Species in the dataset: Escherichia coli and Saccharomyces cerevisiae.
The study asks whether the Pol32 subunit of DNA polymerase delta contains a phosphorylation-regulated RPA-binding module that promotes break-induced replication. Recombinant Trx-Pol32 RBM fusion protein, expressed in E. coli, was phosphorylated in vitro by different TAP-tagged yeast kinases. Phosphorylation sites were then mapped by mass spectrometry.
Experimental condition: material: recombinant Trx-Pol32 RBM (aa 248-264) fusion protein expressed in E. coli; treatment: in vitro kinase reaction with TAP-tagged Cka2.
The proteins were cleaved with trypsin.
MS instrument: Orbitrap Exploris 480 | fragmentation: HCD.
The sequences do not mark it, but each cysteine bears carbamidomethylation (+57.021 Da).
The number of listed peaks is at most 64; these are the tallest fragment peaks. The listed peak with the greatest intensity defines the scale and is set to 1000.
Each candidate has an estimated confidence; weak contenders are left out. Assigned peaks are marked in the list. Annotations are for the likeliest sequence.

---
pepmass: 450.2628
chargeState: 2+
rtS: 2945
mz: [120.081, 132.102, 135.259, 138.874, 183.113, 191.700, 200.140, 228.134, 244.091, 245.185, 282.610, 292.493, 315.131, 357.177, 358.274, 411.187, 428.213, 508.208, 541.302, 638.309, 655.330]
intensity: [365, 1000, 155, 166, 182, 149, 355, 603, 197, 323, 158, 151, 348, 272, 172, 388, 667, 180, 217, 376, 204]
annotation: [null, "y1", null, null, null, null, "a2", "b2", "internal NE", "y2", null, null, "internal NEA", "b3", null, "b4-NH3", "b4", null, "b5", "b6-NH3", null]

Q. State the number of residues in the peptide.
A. Number of residues: 8.

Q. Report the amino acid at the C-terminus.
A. Leucine or isoleucine (L/I)

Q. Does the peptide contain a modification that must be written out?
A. None.

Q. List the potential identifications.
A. LNEALNIL (high, 99%)

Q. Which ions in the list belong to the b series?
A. b2, b3, b4 and b5.

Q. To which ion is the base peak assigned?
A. m/z 132.102 is due to y1, that is, the last residue (L), charge 1+.